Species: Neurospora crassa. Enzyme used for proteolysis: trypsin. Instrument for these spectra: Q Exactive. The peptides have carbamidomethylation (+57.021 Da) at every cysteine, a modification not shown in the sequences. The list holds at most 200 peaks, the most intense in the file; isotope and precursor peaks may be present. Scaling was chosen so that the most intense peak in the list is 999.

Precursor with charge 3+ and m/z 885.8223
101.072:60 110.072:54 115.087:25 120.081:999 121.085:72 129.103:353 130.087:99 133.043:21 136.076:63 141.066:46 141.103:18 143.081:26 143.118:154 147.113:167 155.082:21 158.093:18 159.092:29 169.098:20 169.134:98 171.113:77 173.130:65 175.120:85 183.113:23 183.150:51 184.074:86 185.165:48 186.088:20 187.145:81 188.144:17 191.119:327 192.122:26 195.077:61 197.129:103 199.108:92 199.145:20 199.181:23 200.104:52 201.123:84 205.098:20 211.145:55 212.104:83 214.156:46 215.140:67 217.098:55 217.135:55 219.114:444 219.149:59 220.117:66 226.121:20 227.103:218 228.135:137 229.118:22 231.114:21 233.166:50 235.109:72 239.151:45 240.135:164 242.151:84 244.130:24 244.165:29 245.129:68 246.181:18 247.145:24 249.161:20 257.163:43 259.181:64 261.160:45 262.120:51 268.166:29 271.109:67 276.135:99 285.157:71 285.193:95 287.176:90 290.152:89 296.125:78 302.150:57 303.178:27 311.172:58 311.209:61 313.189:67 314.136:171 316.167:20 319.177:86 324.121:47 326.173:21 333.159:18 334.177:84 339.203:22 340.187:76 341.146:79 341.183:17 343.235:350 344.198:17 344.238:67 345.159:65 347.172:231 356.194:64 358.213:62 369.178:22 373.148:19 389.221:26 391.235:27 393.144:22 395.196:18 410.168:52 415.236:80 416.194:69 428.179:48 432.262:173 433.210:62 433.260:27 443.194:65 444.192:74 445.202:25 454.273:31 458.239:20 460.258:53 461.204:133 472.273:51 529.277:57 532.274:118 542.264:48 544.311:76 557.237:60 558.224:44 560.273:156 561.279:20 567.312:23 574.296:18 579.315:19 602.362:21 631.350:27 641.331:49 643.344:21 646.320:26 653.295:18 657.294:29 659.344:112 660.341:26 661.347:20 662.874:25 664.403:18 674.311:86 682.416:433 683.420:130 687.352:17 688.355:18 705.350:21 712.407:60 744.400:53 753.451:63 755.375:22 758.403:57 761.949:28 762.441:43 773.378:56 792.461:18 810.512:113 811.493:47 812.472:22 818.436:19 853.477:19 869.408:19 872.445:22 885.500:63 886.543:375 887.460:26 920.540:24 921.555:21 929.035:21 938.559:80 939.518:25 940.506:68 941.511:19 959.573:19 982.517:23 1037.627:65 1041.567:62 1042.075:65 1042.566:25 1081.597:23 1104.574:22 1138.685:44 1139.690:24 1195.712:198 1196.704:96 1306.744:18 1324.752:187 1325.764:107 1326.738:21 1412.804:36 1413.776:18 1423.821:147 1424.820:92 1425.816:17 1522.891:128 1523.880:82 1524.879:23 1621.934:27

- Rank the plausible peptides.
  FAAGINPESFVVVEGTVQKPLEPVK 0.99

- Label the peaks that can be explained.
  immonium Q (101.072), internal AA-CO (115.087), immonium F (120.081), immonium F isotope (121.085), y1-H2O (129.103), y1-NH3 (130.087), internal AA (143.081), internal GI-CO (143.118), y1 (147.113), internal PV-CO (169.134), internal GI (171.113), internal TV-CO (173.130), internal TV-H2O (183.113), internal PL-CO (183.150), a2 (191.119), a2 isotope (192.122), internal PV (197.129), internal PE-CO (199.108), internal VV (199.145), internal AAG (200.104), internal TV (201.123), internal PL (211.145), internal NP (212.104), internal SF-H2O (217.098), b2 (219.114), internal FV-CO (219.149), b2 isotope (220.117), internal PE (227.103), internal IN (228.135), internal VE (229.118), internal SF (235.109), internal AGI (242.151), y2 (246.181), internal FV (247.145), internal QK (257.163), internal GIN (285.157), b3 (290.152), internal PES-H2O (296.125), internal AAGI (313.189), internal PES (314.136), internal SFV-H2O (316.167), a4 (319.177), internal EPV (326.173), internal SFV (334.177), internal PLE (340.187), internal NPE (341.146), y3 (343.235), y3 isotope (344.238), b4 (347.172), internal AGIN (356.194), internal NPES (428.179), a5 (432.262), y4-H2O (454.273), b5 (460.258), internal PESF (461.204), y4 (472.273), internal PESFV (560.273), internal PESFV isotope (561.279), b6 (574.296), internal PESFVV (659.344), y12++ (662.874), y6-H2O (664.403), y6 (682.416), y6 isotope (683.420), y13++ (712.407), y14++ (761.949), y7 (810.512), y15++ (811.493), b9-H2O (869.408), y8-NH3 (921.555), y8 (938.559), y9 (1037.627), y19++ (1041.567), y19++ isotope (1042.075), y10 (1138.685), y10 isotope (1139.690), y11 (1195.712), y12-H2O (1306.744), y12 (1324.752), y12 isotope (1325.764), y13 (1423.821), y13 isotope (1424.820), y13 2nd isotope (1425.816), y14 (1522.891)

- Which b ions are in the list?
  b2, b3, b4, b5 and b6.

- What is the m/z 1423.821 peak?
  The annotation at m/z 1423.821 is y13, which stands for the last 13 residues (VEGTVQKPLEPVK), charge 1+.

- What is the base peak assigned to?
  Assignment for m/z 120.081: immonium F, i.e. the immonium ion of phenylalanine.

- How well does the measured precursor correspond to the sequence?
  m/z calculated: 885.8179. Resulting error: +4.9 ppm.